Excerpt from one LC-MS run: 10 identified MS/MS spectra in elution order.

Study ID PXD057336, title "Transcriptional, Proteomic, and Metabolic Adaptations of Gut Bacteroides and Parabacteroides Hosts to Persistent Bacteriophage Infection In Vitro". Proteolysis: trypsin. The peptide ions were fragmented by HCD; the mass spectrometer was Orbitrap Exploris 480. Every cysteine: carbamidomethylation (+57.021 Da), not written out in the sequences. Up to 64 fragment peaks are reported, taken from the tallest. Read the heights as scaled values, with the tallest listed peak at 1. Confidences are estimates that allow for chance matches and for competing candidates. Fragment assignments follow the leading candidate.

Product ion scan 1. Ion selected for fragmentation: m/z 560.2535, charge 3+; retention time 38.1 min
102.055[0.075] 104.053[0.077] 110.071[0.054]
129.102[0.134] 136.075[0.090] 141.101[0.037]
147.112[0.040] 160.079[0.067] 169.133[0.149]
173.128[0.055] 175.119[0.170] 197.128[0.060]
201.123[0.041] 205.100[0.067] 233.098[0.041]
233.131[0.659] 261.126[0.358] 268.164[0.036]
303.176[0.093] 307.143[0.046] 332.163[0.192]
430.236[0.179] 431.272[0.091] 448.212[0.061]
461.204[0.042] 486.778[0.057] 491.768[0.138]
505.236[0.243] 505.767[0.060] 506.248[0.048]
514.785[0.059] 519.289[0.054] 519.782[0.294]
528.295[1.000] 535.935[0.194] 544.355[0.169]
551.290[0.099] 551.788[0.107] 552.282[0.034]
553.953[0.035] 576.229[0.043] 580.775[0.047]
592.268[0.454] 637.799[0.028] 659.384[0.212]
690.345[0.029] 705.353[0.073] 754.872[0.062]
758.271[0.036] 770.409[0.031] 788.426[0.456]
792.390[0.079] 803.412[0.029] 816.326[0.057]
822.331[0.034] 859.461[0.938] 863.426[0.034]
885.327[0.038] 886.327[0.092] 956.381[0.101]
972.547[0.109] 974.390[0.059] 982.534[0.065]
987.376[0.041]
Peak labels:
y1+	175.119
y4+	448.212
y5+	505.236
y6+	592.268
y7+	705.353
y8+	792.390
y9+	863.426
b7+	816.326
b9+	974.390
b9-H2O+	956.381
E immonium	102.055
H immonium	110.071
Y immonium	136.075
Candidate peptides:
1) GNHQSYEASLSGGTDR	good
Elemental formula: C67H103N23O28; Share of listed intensity explained: 18%; Precursor neutral mass: 1677.739 Da; Order not shown by the fragments: G1-E7, G13-D15
Likely also present: M(+15.99)LAEDLKQR [z=2] - b2+ 261.126, y2+ 303.176, b3+ 332.163, y3+ 431.272, b4+ 461.204, y4+ 544.355, b5+ 576.229, y5+ 659.384, y6+ 788.426, y7+ 859.461, y8+ 972.547

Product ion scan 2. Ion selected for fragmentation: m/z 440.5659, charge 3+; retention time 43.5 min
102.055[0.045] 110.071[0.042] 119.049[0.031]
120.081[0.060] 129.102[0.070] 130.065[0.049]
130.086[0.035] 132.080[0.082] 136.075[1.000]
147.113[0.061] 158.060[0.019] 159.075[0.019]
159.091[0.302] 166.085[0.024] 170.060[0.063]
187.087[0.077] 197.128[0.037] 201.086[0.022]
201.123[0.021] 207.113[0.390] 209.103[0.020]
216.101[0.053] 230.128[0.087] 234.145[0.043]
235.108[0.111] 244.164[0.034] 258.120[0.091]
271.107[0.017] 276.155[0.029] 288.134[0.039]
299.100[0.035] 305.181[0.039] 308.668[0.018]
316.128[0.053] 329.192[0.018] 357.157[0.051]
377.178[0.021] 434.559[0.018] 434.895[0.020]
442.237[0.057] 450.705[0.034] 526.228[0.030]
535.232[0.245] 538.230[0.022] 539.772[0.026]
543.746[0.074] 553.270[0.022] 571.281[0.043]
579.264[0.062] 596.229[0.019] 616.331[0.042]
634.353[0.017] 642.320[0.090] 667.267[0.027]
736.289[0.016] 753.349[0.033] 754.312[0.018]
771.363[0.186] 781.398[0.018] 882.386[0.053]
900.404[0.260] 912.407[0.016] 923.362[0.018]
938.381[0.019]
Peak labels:
y1+	147.113
y2+	276.155
y5+	616.331
y5++	308.668
y9++	539.772
y1-H2O+	129.102
y1-NH3+	130.086
y3-H2O++	187.087
precursor-H2O+++	434.559
precursor-NH3+++	434.895
E immonium	102.055
F immonium	120.081
Candidate peptides:
1) QIVESFPKDEK	good
Elemental formula: C59H94N14O20; Share of listed intensity explained: 11%; Precursor neutral mass: 1318.676 Da; Order not shown by the fragments: Q1-I2, V3-F6, P7-D9
Likely also present: YAWEEAEHASK [z=3] - y2+ 234.145, b2+ 235.108, y3+ 305.181, y4+ 442.237, y5+ 571.281, y6+ 642.320, y7+ 771.363, y8+ 900.404

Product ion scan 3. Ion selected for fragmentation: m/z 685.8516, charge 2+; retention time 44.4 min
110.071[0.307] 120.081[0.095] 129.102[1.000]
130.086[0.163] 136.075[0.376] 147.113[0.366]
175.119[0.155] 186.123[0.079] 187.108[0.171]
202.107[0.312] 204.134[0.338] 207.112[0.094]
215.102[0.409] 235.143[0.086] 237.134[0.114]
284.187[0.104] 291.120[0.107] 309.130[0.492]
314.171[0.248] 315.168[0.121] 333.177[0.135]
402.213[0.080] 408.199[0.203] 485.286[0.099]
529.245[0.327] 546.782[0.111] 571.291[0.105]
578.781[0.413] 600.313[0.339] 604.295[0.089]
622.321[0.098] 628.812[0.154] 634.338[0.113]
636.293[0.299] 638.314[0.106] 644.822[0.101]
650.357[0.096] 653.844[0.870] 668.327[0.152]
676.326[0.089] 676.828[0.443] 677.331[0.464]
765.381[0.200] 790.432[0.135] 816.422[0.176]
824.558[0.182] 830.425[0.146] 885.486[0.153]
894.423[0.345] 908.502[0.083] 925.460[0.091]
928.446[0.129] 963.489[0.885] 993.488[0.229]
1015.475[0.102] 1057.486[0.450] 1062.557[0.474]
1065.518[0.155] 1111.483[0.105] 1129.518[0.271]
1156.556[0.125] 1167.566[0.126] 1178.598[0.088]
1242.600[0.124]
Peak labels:
y1+	147.113
y2+	204.134
y3+	333.177
y6+	638.314
y9+	925.460
y11+	1129.518
y12+	1242.600
b11+	1167.566
y1-H2O+	129.102
y1-NH3+	130.086
y2-H2O+	186.123
y2-NH3+	187.108
y3-H2O+	315.168
y11-CH4SO+	1065.518
y12-CH4SO+	1178.598
F immonium	120.081
Candidate peptides:
1) KIGM(+15.99)TSVFSAEGK	firm
Elemental formula: C59H99N15O20S; Share of listed intensity explained: 23%; Precursor neutral mass: 1369.689 Da; Order not shown by the fragments: G3-M4, T5-V7, F8-A10
Likely also present: VDVYEDKDM(+15.99)LK [z=2] - b2+ 215.102, b3+ 314.171, y5+ 650.357, y6+ 765.381, y7+ 894.423, y8+ 1057.486, y9+ 1156.556

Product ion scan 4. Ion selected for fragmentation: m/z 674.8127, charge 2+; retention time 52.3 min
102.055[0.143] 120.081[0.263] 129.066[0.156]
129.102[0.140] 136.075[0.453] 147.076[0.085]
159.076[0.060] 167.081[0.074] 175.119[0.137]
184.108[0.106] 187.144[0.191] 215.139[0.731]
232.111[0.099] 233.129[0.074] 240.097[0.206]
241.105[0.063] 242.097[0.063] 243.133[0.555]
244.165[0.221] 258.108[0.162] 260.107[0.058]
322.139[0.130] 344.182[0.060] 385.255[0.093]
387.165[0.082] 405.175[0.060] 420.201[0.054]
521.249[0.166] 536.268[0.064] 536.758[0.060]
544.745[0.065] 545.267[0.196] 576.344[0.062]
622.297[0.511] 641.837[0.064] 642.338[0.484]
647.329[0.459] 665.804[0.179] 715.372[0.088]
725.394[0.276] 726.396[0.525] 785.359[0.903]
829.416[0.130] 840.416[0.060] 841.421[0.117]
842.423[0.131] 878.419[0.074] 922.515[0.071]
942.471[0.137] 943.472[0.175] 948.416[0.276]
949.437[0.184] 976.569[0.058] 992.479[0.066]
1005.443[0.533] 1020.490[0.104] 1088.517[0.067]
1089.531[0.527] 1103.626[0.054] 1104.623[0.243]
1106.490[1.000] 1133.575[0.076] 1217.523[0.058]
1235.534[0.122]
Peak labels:
y1+	175.119
y3+	420.201
y4+	521.249
y5+	622.297
y6+	785.359
y7+	948.416
y8+	1005.443
y9+	1106.490
y10+	1235.534
b2+	243.133
b3+	344.182
y9-H2O++	544.745
y10-H2O+	1217.523
a2+	215.139
precursor-H2O++	665.804
internal TG	159.076
internal TGY	322.139
E immonium	102.055
Y immonium	136.075
Candidate peptides:
1) LETGYYTTNMR	firm
Elemental formula: C58H89N15O20S; Share of listed intensity explained: 48%; Precursor neutral mass: 1347.611 Da; Order not shown by the fragments: N9-M10
Likely also present: EQFTDPNEPIR [z=2] - b2+ 258.108, y3+ 385.255, b3+ 405.175, y6+ 725.394, y7+ 840.416

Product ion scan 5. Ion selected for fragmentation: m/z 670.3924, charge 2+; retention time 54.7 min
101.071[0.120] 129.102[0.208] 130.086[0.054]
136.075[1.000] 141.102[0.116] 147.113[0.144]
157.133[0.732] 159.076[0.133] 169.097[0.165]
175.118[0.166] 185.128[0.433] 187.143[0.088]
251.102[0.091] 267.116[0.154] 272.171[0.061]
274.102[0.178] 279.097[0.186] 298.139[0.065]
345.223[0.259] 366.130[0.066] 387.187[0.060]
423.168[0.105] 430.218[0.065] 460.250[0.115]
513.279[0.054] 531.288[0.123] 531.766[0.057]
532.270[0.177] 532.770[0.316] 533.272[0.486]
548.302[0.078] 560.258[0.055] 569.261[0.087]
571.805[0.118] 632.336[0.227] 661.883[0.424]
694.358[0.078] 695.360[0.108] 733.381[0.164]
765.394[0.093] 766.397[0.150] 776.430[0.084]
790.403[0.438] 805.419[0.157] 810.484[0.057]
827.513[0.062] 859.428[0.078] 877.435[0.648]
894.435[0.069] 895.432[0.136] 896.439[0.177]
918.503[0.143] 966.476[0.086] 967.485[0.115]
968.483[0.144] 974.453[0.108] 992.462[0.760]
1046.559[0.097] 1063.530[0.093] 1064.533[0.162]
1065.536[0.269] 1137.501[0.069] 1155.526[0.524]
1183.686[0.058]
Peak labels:
y1+	175.118
y7+	827.513
y10+	1183.686
b4+	513.279
b7+	810.484
precursor-NH3++	661.883
Q immonium	101.071
Candidate peptides:
1) RLNEIIALQNR	good
Elemental formula: C57H102N20O17; Share of listed intensity explained: 8%; Precursor neutral mass: 1338.770 Da; Order not shown by the fragments: L2-E4, I5-A7, L8-N10
Likely also present: ALYDSGTTADGLR [z=2] - b2+ 185.128, y3+ 345.223, y4+ 460.250, y5+ 531.288, y6+ 632.336, y7+ 733.381, y8+ 790.403, y9+ 877.435, y10+ 992.462, y11+ 1155.526

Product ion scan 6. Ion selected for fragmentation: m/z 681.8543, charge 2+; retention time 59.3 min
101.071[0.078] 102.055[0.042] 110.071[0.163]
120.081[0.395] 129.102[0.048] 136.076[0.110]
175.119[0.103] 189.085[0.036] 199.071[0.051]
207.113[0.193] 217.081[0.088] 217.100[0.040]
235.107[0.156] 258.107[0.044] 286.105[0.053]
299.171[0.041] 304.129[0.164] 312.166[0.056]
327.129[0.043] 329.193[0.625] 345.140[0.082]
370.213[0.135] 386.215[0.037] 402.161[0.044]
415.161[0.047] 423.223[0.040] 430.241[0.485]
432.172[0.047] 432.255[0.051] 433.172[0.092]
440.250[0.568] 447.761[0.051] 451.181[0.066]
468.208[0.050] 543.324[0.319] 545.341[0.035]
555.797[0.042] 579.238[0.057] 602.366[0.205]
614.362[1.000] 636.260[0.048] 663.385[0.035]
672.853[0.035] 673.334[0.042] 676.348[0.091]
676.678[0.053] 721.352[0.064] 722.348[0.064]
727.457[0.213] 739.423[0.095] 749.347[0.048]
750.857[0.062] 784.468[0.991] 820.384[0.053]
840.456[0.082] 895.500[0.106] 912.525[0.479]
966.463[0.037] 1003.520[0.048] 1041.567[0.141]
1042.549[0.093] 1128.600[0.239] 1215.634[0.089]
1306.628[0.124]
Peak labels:
y1+	175.119
y3+	329.193
y4+	430.241
y5+	543.324
y6+	614.362
y8+	784.468
y9+	912.525
y10+	1041.567
y11+	1128.600
y12+	1215.634
b2+	235.107
b4+	451.181
b5+	579.238
b6+	636.260
b7+	749.347
b8+	820.384
y3-NH3+	312.166
y6-NH3++	299.171
y9-NH3+	895.500
y9-H2O++	447.761
y11-H2O++	555.797
b2-H2O+	217.100
b3-H2O+	304.129
b4-H2O+	433.172
a2+	207.113
a7+	721.352
precursor-H2O++	672.853
precursor-NH3++	673.334
internal SE-H2O	199.071
internal SE	217.081
internal EQ	258.107
internal SEQ-H2O	327.129
internal SEQ	345.140
internal SEQG	402.161
internal SSEQ	432.172
Q immonium	101.071
E immonium	102.055
F immonium	120.081
Candidate peptides:
1) FSSEQGIALTPGR	firm
Elemental formula: C59H95N17O20; Share of listed intensity explained: 72%; Precursor neutral mass: 1361.694 Da; Order not shown by the fragments: P11-G12
Likely also present: LLDRNDLYSSEHGIGSIR [z=3] - y4+ 432.255, y5+ 545.341, y6+ 602.366, y7+ 739.423, b7+ 840.456, b8+ 1003.520, b11+ 1306.628

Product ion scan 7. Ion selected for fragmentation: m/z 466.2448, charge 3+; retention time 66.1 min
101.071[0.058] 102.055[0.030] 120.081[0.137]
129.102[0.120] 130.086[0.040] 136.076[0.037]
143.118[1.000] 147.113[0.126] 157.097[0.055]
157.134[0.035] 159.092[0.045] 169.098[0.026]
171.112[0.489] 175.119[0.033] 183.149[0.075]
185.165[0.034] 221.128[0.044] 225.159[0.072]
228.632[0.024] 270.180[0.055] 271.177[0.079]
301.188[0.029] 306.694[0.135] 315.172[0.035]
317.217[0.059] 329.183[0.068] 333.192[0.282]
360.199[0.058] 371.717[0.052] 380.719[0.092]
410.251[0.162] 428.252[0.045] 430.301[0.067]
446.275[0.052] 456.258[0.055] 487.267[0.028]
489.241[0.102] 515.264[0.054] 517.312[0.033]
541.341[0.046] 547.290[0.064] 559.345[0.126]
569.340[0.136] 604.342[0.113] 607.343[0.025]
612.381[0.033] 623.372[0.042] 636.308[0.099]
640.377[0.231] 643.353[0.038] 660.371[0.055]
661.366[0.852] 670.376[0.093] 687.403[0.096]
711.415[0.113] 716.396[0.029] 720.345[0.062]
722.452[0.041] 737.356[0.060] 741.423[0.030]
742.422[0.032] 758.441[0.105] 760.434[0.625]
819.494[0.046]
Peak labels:
y1+	175.119
y3+	360.199
y4+	489.241
y5+	636.308
y6+	737.356
b5+	547.290
b6+	660.371
Q immonium	101.071
E immonium	102.055
F immonium	120.081
Candidate peptides:
1) KDVFGITFEQGR	good
Elemental formula: C63H97N17O19; Share of listed intensity explained: 10%; Precursor neutral mass: 1395.713 Da; Order not shown by the fragments: K1-G5, Q10-G11
Likely also present: AIRDLAAQELGLK [z=3] - y1+ 147.113, y3+ 317.217, y4+ 430.301, b4+ 456.258, y5+ 559.345, b5+ 569.340, b6+ 640.377, y6+ 687.403, b7+ 711.415, y7+ 758.441

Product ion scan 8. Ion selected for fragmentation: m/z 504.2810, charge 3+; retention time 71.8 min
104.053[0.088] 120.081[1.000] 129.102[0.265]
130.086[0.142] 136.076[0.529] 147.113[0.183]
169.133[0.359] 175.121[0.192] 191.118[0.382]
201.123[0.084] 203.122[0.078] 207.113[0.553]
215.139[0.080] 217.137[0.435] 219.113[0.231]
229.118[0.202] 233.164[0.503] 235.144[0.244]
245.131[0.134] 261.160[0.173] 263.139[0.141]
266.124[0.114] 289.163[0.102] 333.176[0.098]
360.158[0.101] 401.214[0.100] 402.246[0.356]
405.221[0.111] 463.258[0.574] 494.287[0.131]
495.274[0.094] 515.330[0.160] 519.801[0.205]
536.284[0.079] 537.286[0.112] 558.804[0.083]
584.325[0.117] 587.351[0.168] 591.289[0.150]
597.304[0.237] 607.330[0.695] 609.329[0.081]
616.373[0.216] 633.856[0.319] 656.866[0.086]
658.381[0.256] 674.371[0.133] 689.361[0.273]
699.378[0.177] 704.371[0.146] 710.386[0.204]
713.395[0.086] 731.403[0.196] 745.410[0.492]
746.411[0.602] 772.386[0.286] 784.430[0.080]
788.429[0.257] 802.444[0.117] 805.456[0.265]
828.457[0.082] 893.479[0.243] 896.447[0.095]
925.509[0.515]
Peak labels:
y1+	175.121
y3+	401.214
y7+	828.457
y8+	925.509
y8++	463.258
y9++	519.801
y10++	584.325
y11++	633.856
y12++	699.378
b2+	245.131
a2+	217.137
M immonium	104.053
Candidate peptides:
1) IMVELPGIKEPER	firm
Elemental formula: C67H115N17O20S; Share of listed intensity explained: 20%; Precursor neutral mass: 1509.821 Da; Order not shown by the fragments: G7-E10, P11-E12

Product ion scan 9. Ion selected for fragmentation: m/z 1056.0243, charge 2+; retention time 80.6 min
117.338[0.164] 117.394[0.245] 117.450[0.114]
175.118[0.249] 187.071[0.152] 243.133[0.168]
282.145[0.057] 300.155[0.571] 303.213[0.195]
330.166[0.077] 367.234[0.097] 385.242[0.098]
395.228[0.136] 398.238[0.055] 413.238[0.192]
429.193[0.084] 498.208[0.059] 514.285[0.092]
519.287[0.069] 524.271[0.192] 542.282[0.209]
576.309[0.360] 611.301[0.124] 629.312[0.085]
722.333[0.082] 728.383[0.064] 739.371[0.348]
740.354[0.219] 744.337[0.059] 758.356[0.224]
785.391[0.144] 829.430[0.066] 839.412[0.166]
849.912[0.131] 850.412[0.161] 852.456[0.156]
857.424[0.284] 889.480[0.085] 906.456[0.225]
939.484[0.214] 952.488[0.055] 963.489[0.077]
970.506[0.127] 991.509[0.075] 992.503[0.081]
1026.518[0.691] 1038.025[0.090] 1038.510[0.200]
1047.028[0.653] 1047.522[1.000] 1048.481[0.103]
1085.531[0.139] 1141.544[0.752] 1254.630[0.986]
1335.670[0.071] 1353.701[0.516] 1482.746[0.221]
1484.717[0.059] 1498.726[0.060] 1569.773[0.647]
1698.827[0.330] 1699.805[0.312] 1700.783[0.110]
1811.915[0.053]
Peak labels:
y1+	175.118
y2+	303.213
y4+	519.287
y5+	576.309
y6+	739.371
y7+	852.456
y8+	939.484
y9+	1026.518
y10+	1141.544
y11+	1254.630
y12+	1353.701
y13+	1482.746
y14+	1569.773
y14++	785.391
y15+	1698.827
y15++	849.912
y16++	906.456
y18++	991.509
b2+	187.071
b3+	300.155
b4+	413.238
b5+	542.282
b6+	629.312
b7+	758.356
b8+	857.424
b9+	970.506
b10+	1085.531
b3-H2O+	282.145
b4-H2O+	395.228
b5-H2O+	524.271
b6-H2O+	611.301
b8-H2O+	839.412
a4+	385.242
a5+	514.285
a8+	829.430
precursor-H2O++	1047.028
precursor-NH3++	1047.522
internal LE	243.133
internal LES	330.166
y15++ M+1	850.412
Candidate peptides:
1) EGLLESEVLDSSLYGSEKR	firm
Elemental formula: C90H147N23O35; Share of listed intensity explained: 81%; Precursor neutral mass: 2110.034 Da; Order not shown by the fragments: S16-E17

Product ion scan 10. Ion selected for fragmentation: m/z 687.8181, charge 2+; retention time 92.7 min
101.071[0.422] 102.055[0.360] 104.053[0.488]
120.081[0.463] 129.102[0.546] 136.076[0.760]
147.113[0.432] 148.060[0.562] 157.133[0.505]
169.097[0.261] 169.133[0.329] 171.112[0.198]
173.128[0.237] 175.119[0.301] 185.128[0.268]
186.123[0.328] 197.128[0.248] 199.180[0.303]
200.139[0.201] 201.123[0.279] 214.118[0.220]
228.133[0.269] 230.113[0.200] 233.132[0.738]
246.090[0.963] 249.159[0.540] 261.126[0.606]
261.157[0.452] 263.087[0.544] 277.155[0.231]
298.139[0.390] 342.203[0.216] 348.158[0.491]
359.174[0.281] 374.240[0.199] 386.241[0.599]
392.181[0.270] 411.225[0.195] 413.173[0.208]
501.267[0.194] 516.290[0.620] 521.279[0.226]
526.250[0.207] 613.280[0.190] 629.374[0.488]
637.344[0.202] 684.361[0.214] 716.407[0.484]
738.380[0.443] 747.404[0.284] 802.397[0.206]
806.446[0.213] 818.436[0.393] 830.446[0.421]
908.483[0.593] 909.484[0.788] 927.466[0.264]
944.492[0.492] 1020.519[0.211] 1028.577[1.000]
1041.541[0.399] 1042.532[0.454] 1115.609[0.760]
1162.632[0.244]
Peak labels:
y1+	148.060
y2+	263.087
b3+	342.203
b6+	684.361
b8-H2O+	908.483
a2+	199.180
E immonium	102.055
Candidate peptides:
1) ILDIDNLEADDE	good
Elemental formula: C57H91N13O26; Share of listed intensity explained: 11%; Precursor neutral mass: 1373.622 Da; Order not shown by the fragments: I1-D3, I4-N6, L7-D10
Likely also present: LYDPAEISDLNNSINNLR [z=3] - y1+ 175.119, b2+ 277.155, b3+ 392.181, y4+ 516.290, y5+ 629.374, y6+ 716.407, b7+ 802.397, y7+ 830.446, y8+ 944.492